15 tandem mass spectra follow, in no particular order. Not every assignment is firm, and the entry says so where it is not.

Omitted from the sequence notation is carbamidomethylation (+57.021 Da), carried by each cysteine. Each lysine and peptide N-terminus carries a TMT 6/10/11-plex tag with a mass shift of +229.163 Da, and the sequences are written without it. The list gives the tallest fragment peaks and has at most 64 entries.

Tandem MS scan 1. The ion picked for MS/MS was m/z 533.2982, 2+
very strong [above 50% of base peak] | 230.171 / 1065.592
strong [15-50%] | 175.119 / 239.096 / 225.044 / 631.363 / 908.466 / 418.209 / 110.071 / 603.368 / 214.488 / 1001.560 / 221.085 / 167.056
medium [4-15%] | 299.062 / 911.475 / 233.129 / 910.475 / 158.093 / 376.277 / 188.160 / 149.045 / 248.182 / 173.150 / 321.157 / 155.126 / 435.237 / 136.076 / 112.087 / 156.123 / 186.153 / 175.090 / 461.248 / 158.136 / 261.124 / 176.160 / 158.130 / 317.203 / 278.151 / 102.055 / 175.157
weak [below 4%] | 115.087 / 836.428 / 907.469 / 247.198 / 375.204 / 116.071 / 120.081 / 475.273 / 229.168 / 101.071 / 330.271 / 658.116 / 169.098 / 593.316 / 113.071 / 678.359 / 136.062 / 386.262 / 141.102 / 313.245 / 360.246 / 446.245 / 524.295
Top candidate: SASGVPYR, 95%
Share of listed intensity explained: 46% | Cleavages seen: 5 of 7 | Source protein: NIPA-like protein 3 (NIPAL3, Q6P499) | Protein positions: 391-398
Assigned peaks:
112.087	immonium R-NH3
136.076	immonium Y
158.093	y_1-NH3
175.119	y_1
230.171	cleaved tag
317.203	b_1
321.157	y_2-NH3
360.246	a_2
375.204	y_7 2+
418.209	y_3-NH3
435.237	y_3
475.273	b_3
524.295	precursor-H2O 2+
603.368	a_5
631.363	b_5
678.359	y_6
1065.592	precursor

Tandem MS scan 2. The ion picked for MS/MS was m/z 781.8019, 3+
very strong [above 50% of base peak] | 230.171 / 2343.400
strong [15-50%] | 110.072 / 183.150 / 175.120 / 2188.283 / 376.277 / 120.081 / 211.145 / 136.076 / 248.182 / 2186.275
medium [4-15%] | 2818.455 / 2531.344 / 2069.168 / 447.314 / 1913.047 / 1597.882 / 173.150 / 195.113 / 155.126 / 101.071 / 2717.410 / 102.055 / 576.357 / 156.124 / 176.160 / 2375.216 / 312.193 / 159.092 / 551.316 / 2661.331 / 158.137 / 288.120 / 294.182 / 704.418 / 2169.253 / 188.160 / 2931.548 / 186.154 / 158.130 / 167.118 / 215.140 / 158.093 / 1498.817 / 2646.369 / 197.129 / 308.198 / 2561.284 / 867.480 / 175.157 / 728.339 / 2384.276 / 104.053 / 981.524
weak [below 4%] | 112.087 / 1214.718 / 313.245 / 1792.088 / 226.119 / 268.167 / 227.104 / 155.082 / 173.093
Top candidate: SEKIKLEFETYLR, 60%
Assigned peaks:
102.055	immonium E
112.087	immonium R-NH3
120.081	immonium F
136.076	immonium Y
158.093	y_1-NH3
175.120	y_1
230.171	cleaved tag
1792.088	b_9
2169.253	b_12
2343.400	precursor

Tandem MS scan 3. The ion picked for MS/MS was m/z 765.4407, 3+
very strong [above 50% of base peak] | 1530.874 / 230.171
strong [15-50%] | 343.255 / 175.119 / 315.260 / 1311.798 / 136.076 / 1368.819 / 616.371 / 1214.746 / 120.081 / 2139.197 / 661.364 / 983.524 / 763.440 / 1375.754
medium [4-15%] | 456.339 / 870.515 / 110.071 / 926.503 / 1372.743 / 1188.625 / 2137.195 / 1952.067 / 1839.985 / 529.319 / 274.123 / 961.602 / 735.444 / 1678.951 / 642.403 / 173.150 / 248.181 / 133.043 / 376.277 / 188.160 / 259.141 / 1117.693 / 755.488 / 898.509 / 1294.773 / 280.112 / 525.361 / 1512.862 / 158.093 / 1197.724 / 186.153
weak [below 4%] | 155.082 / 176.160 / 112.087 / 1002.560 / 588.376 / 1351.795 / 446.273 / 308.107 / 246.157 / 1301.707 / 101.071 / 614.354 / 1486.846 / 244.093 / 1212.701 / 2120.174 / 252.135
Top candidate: ILCFYGPPGVGKTSIAR, 99%
Share of listed intensity explained: 63% | Cleavages seen: 12 of 16 | Source protein: Lon protease homolog, mitochondrial (LONP1, P36776) | Protein positions: 518-534
Assigned peaks:
112.087	immonium R-NH3
120.081	immonium F
133.043	immonium C(cam)
136.076	immonium Y
155.082	int GP
158.093	y_1-NH3
175.119	y_1
230.171	cleaved tag
246.157	y_2
252.135	int GPP
274.123	int LC
280.112	int CF-CO
308.107	int CF
315.260	a_1
343.255	b_1
446.273	y_4
456.339	b_2
588.376	a_3
616.371	b_3
735.444	a_4
763.440	b_4
898.509	a_5
926.503	b_5
961.602	y_7
983.524	b_6
1117.693	y_9
1197.724	y_10-NH3
1214.746	y_10
1294.773	y_11-NH3
1311.798	y_11
1351.795	y_12-NH3
1368.819	y_12
1372.743	b_11-H2O
1678.951	y_14
1952.067	y_16

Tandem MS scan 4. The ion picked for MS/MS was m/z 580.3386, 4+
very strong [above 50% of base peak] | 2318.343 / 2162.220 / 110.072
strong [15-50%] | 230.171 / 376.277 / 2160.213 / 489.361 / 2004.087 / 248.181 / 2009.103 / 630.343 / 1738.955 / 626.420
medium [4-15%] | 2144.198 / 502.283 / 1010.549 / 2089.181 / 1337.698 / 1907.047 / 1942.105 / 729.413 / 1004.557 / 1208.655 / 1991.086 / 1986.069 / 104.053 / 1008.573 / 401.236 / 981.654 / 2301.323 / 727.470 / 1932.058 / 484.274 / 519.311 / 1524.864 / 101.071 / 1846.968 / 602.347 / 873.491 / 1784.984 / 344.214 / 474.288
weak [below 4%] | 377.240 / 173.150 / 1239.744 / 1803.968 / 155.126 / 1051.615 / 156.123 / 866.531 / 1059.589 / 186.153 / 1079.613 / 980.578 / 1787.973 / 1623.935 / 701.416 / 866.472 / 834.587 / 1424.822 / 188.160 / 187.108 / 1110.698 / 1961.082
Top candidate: FCKNAEEFTKK, 90%
Share of listed intensity explained: 32% | Cleavages seen: 8 of 10
Assigned peaks:
230.171	cleaved tag
376.277	y_1
377.240	b_1
834.587	y_3
866.531	a_3
980.578	a_4
981.654	y_4
1008.573	b_4
1051.615	a_5
1079.613	b_5
1110.698	y_5
1208.655	b_6
1239.744	y_6
1337.698	b_7
1424.822	y_8
1942.105	y_10
2318.343	precursor

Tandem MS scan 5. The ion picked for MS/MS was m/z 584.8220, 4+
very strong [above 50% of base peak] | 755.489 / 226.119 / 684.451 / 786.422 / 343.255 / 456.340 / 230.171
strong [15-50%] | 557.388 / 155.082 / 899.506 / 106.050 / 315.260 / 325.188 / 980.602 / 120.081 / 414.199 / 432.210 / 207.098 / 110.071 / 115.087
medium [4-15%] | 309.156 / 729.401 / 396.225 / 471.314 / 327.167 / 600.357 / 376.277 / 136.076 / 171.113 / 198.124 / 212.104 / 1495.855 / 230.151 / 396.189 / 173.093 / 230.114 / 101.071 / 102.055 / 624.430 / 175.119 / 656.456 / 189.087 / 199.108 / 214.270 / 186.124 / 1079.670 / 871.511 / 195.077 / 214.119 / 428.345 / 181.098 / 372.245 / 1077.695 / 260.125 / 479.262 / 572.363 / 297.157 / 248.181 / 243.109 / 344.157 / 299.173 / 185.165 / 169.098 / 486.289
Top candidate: IIEVAPQVATQNVNPTPGATS, 90%
Share of listed intensity explained: 71% | Cleavages seen: 9 of 20 | Source protein: Selenide, water dikinase 1 (SEPHS1, P49903) | Protein positions: 372-392
Assigned peaks:
101.071	immonium Q
102.055	immonium E
106.050	y_1
155.082	int PG
169.098	int AP
171.113	int VA
173.093	int AT
181.098	int PT-H2O
186.124	int NV-CO
189.087	y_2-H2O
198.124	int PQ-CO
199.108	int PT
207.098	y_2
212.104	int NP
214.119	int NV
226.119	int PQ
230.114	int TQ
230.171	cleaved tag
243.109	int QN
260.125	y_3-H2O
297.157	int APQ
299.173	int QVA
315.260	a_1
325.188	int PQV
327.167	int TPGA
343.255	b_1
344.157	int TQN
396.225	int VAPQ
414.199	y_5-H2O
428.345	a_2
432.210	y_5
456.340	b_2
557.388	a_3
656.456	a_4
684.451	b_4
755.489	b_5
980.602	b_7
1079.670	b_8

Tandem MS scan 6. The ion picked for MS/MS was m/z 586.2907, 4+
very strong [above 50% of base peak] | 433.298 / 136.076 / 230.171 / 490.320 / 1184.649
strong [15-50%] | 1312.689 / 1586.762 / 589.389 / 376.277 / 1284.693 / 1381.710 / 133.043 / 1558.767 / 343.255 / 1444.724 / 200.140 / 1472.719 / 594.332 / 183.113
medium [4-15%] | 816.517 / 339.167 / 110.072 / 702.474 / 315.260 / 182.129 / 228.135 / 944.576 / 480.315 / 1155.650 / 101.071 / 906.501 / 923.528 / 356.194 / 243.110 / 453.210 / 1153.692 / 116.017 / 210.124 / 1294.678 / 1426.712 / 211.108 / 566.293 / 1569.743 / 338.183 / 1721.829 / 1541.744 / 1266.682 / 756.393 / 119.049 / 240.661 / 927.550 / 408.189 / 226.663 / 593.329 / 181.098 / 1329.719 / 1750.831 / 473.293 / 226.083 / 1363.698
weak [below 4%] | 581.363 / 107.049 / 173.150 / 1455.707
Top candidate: IHTGERPYECNYCGK, 99%
Share of listed intensity explained: 56% | Cleavages seen: 10 of 14 | Source protein: Zinc finger protein 189 (ZNF189, O75820) | Protein positions: 197-211
Assigned peaks:
110.072	immonium H
133.043	immonium C(cam)
136.076	immonium Y
230.171	cleaved tag
240.661	b_2 2+
315.260	a_1
343.255	b_1
376.277	y_1
433.298	y_2
480.315	b_2
581.363	b_3
593.329	y_3
756.393	y_4
906.501	b_6-NH3
923.528	b_6
1284.693	a_9
1294.678	b_9-H2O
1312.689	b_9
1444.724	a_10
1472.719	b_10
1558.767	a_11
1569.743	b_11-NH3
1586.762	b_11

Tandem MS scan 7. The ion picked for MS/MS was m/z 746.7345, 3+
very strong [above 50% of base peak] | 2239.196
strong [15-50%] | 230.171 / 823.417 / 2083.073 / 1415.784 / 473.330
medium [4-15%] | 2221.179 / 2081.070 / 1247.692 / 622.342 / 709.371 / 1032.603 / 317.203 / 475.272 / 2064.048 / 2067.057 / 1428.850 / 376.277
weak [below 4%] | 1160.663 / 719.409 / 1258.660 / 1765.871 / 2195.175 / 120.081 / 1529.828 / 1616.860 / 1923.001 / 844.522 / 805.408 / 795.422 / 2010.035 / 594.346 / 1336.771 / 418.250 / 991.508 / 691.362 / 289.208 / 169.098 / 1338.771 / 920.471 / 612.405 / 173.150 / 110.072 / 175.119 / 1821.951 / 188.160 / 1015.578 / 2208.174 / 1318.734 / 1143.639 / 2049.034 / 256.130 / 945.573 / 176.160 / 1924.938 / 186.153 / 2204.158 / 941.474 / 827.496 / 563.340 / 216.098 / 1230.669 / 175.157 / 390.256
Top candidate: STGFSNPASQSTSQRPK, 99%
Share of listed intensity explained: 47% | Cleavages seen: 14 of 16 | Source protein: Coiled-coil domain-containing protein 28A (CCDC28A, Q8IWP9) | Protein positions: 124-140
Assigned peaks:
120.081	immonium F
230.171	cleaved tag
256.130	int PAS
289.208	a_1
317.203	b_1
376.277	y_1
390.256	a_2
418.250	b_2
473.330	y_2
475.272	b_3
594.346	a_4
612.405	y_3-NH3
622.342	b_4
691.362	b_5-H2O
709.371	b_5
795.422	a_6
805.408	b_6-H2O
823.417	b_6
827.496	y_5-NH3
844.522	y_5
920.471	b_7
945.573	y_6
991.508	b_8
1015.578	y_7-NH3
1032.603	y_7
1143.639	y_8-NH3
1160.663	y_8
1230.669	y_9-NH3
1247.692	y_9
1318.734	y_10
1415.784	y_11
1529.828	y_12
1616.860	y_13
1765.871	b_15

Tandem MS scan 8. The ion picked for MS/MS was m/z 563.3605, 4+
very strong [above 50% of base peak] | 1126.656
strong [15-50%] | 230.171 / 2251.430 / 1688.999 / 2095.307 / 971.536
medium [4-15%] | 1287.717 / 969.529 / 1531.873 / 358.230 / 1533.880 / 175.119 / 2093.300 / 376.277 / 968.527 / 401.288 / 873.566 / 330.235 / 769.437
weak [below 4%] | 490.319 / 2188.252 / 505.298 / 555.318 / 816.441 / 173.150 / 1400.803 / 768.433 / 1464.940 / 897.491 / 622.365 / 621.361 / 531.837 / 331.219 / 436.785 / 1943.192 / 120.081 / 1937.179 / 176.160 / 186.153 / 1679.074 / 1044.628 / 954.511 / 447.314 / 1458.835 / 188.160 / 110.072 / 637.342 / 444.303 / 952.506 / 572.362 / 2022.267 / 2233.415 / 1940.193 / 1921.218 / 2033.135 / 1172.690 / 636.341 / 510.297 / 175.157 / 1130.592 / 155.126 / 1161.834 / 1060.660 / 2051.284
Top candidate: TLQTLSSEKKAK, 90%
Share of listed intensity explained: 12% | Cleavages seen: 7 of 11 | Source protein: Serine/threonine-protein kinase DCLK1 (DCLK1, O15075) | Protein positions: 46-57
Assigned peaks:
230.171	cleaved tag
331.219	b_1
376.277	y_1
444.303	b_2
447.314	y_2
572.362	b_3
1161.834	y_4
1464.940	y_7
1679.074	y_9

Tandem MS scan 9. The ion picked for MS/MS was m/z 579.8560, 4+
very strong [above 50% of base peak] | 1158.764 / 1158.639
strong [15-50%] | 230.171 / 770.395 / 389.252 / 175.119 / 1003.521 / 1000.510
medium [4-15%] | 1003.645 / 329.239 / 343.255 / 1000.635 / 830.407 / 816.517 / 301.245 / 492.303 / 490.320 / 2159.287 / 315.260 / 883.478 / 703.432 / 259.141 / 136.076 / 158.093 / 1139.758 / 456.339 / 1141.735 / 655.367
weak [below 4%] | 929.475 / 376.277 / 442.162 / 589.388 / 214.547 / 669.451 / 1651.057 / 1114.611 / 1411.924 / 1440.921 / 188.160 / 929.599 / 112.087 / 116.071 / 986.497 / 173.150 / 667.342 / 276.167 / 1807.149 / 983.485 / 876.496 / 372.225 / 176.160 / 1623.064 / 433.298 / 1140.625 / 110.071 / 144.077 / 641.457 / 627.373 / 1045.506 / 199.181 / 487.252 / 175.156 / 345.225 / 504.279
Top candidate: VYKAKYPIVGYTAR, 85%
Share of listed intensity explained: 20% | Cleavages seen: 6 of 13 | Source protein: Neudesin (NENF, Q9UMX5) | Protein positions: 132-145
Assigned peaks:
112.087	immonium R-NH3
136.076	immonium Y
158.093	y_1-NH3
175.119	y_1
230.171	cleaved tag
301.245	a_1
329.239	b_1
492.303	b_2
876.496	y_8
1440.921	b_6
1623.064	a_8
1651.057	b_8
1807.149	b_10

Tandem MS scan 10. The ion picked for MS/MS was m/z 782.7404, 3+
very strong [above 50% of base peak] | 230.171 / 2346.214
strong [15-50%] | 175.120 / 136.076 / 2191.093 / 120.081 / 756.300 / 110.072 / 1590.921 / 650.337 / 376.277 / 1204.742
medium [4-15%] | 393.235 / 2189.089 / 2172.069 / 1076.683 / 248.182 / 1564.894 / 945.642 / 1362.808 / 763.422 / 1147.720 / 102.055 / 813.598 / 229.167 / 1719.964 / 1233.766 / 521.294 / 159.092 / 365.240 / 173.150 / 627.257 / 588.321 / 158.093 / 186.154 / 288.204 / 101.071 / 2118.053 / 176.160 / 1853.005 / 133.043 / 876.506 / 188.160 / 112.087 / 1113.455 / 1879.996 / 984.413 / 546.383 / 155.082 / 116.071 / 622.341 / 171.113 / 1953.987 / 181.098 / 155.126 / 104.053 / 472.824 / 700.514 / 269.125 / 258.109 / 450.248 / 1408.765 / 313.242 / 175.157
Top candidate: YQEILKELDECYER, 99%
Share of listed intensity explained: 57% | Cleavages seen: 11 of 13 | Source protein: Isoform 2 of Inhibitor of growth protein 1 (ING1, Q9UK53-2) | Protein positions: 44-57
Assigned peaks:
101.071	immonium Q
102.055	immonium E
112.087	immonium R-NH3
133.043	immonium C(cam)
136.076	immonium Y
158.093	y_1-NH3
175.120	y_1
230.171	cleaved tag
365.240	a_1
393.235	b_1
521.294	b_2
622.341	a_3
627.257	y_4
650.337	b_3
756.300	y_5
763.422	b_4
876.506	b_5
984.413	y_7
1113.455	y_8
1233.766	b_6
1362.808	b_7
1590.921	b_9
1719.964	b_10
1879.996	b_11
1953.987	y_13
2346.214	precursor

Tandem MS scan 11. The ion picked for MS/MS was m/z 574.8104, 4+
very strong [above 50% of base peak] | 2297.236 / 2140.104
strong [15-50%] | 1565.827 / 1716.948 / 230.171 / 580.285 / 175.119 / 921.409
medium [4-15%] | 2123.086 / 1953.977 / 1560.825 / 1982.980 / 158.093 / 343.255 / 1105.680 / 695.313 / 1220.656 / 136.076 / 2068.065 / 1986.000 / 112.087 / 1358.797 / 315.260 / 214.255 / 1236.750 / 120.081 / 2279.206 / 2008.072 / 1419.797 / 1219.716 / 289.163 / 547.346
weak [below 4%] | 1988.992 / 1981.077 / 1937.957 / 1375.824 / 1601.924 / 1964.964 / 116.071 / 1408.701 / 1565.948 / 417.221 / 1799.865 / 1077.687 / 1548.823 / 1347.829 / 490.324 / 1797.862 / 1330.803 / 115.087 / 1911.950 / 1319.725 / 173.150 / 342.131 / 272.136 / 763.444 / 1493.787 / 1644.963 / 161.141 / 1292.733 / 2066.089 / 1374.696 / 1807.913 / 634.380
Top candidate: IFGSNKNRPEDYQGGR, 99%
Share of listed intensity explained: 40% | Cleavages seen: 13 of 15 | Source protein: Protein disulfide-isomerase A6 (PDIA6, Q15084) | Protein positions: 103-118
Assigned peaks:
112.087	immonium R-NH3
120.081	immonium F
136.076	immonium Y
158.093	y_1-NH3
175.119	y_1
230.171	cleaved tag
272.136	y_3-NH3
289.163	y_3
315.260	a_1
342.131	int PED
343.255	b_1
417.221	y_4
490.324	b_2
547.346	b_3
580.285	y_5
634.380	b_4
695.313	y_6
921.409	y_8
1077.687	a_6
1105.680	b_6
1219.716	b_7
1347.829	a_8
1358.797	b_8-NH3
1375.824	b_8
1548.823	y_11
1601.924	b_10
1716.948	b_11
1953.977	y_15
2008.072	b_13

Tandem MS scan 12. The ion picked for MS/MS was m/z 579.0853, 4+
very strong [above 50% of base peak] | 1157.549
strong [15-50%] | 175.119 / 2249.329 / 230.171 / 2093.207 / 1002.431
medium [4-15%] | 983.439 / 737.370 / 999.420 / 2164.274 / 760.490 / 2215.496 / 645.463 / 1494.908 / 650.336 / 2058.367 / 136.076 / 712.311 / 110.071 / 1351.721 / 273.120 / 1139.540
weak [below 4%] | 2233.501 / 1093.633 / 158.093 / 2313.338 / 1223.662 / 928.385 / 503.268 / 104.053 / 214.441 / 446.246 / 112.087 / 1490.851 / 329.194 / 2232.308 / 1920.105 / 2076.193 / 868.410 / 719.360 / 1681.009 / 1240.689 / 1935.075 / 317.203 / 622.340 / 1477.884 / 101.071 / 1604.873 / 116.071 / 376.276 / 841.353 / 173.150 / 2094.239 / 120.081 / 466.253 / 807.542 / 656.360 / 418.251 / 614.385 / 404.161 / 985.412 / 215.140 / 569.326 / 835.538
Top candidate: M[Oxidation]QQSVYVKDDKIR, 90%
Share of listed intensity explained: 24% | Cleavages seen: 5 of 12 | Source protein: Kinectin (KTN1, Q86UP2) | Protein positions: 671-683
Assigned peaks:
101.071	immonium Q
104.053	immonium M
112.087	immonium R-NH3
136.076	immonium Y
158.093	y_1-NH3
175.119	y_1
230.171	cleaved tag
569.326	b_3-CH4SO
645.463	y_3
656.360	b_4-CH4SO
760.490	y_4
1477.884	y_8-NH3
1494.908	y_8
1604.873	b_10-CH4SO
1681.009	y_10
1920.105	y_12-NH3
2313.338	precursor

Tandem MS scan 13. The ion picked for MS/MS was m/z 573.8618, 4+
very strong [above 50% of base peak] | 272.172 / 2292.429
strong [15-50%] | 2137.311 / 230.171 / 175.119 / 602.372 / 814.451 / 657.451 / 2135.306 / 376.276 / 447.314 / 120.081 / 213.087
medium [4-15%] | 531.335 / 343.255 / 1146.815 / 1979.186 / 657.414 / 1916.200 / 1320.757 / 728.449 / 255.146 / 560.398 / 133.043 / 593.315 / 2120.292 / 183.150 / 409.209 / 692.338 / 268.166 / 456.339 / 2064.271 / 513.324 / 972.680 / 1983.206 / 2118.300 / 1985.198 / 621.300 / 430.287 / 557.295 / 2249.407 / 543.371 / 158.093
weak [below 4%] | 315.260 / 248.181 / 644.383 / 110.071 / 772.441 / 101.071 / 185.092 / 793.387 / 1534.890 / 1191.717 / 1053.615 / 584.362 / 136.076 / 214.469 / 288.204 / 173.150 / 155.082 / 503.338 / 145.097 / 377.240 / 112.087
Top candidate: FSELQKELTIIKR, 90%
Share of listed intensity explained: 29% | Cleavages seen: 6 of 12 | Source protein: Tyrosine-protein kinase Fer (FER, P16591) | Protein positions: 807-819
Assigned peaks:
101.071	immonium Q
112.087	immonium R-NH3
120.081	immonium F
158.093	y_1-NH3
175.119	y_1
230.171	cleaved tag
377.240	b_1
593.315	b_3
972.680	y_6
1191.717	b_6
1320.757	b_7
1534.890	b_9
1916.200	y_12
2292.429	precursor

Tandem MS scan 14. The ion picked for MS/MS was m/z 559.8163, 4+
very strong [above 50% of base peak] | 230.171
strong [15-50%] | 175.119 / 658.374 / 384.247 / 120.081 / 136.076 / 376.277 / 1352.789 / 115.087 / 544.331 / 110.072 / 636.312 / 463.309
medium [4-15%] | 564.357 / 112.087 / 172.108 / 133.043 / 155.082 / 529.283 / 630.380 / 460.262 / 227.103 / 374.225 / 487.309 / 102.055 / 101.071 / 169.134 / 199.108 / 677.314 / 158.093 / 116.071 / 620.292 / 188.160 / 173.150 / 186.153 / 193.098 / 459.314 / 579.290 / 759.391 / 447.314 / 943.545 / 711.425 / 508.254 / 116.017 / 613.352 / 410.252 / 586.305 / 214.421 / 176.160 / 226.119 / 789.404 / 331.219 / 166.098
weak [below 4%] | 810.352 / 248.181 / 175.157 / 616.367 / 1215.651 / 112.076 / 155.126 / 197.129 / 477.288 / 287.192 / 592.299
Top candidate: GSLGNPEPVGRPAAEQAK, 99%
Share of listed intensity explained: 38% | Cleavages seen: 9 of 17 | Source protein: Centrosomal protein of 170 kDa protein B (CEP170B, Q9Y4F5) | Protein positions: 1145-1162
Assigned peaks:
101.071	immonium Q
102.055	immonium E
112.087	immonium R-NH3
230.171	cleaved tag
287.192	b_1
374.225	b_2
376.277	y_1
447.314	y_2
459.314	a_3
487.309	b_3
544.331	b_4
630.380	a_5
658.374	b_5
943.545	y_7
1352.789	y_11

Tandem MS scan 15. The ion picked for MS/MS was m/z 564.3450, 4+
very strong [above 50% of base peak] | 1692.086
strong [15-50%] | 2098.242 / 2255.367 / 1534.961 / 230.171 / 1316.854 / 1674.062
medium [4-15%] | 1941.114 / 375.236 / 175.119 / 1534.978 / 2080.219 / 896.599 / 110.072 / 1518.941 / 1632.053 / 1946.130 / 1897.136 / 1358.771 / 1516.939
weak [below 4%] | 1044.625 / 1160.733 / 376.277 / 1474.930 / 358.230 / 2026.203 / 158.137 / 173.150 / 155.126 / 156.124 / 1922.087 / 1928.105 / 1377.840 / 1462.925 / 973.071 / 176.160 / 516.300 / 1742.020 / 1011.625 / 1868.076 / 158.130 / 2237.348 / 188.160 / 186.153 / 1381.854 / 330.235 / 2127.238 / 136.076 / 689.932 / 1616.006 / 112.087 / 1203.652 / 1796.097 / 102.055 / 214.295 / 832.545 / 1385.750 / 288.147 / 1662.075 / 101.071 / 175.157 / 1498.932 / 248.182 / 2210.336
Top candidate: QTGIQKEDKYK, 90%
Share of listed intensity explained: 12% | Cleavages seen: 6 of 10 | Source protein: Paired amphipathic helix protein Sin3a (SIN3A, Q96ST3) | Protein positions: 801-811
Assigned peaks:
101.071	immonium Q
102.055	immonium E
136.076	immonium Y
230.171	cleaved tag
330.235	a_1
358.230	b_1
376.277	y_1
516.300	b_3
896.599	y_3
1011.625	y_4
1358.771	b_8
1796.097	y_9
1897.136	y_10

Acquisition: The sample analysed here came from Homo sapiens. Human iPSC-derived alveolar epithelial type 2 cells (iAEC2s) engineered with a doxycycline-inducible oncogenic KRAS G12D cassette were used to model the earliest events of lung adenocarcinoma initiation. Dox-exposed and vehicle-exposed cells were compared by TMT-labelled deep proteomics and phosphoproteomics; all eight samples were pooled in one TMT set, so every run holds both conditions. The digest was prepared with trypsin. Source instrument: Q Exactive HF-X. These are deconvoluted peaks, so an ion of higher charge, the precursor included, can appear at its 1+ m/z.